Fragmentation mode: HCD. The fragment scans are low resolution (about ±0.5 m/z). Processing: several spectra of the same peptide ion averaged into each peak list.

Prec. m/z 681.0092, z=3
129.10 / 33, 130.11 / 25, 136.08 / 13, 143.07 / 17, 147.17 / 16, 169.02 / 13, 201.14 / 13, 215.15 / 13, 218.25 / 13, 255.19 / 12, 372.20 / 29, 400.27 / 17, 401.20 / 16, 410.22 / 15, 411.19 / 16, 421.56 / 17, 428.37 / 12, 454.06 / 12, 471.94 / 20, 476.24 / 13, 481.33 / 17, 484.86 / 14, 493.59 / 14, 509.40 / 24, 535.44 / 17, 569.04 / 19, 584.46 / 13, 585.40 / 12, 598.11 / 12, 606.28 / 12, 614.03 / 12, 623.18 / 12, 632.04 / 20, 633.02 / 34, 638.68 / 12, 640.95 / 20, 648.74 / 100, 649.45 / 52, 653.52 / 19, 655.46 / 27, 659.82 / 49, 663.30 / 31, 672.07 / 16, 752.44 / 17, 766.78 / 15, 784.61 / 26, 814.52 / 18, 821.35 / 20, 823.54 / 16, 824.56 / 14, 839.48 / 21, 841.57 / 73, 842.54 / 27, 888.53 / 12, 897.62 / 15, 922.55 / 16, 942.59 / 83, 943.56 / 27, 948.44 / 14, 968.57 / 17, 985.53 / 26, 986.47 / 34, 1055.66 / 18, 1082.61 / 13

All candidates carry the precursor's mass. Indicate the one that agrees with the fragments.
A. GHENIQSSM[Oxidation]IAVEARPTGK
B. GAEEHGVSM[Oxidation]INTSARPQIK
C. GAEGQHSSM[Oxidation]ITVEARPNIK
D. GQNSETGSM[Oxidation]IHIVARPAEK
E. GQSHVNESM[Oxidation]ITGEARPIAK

The peptide is GQSHVNESM[Oxidation]ITGEARPIAK (E). Matched b and y fragment ions: 5 for A, 7 for B, 5 for C, 3 for D and 21 for E.

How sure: 99%
Assigned peaks: 129.10 (y_1-H2O); 147.17 (y_1); 218.25 (y_2); 255.19 (b_3-H2O or b_5++); 410.22 (b_4); 421.56 (y_8++); 428.37 (y_4); 471.94 (y_9++); 481.33 (a_5); 484.86 (b_9-H2O++); 509.40 (b_5); 584.46 (y_5); 655.46 (y_6); 752.44 (b_7); 784.61 (y_7); 823.54 (y_8-H2O); 839.48 (b_8); 841.57 (y_8); 842.54 (y_8 M+1); 942.59 (y_9); 943.56 (y_9 M+1); 986.47 (b_9); 1055.66 (y_10)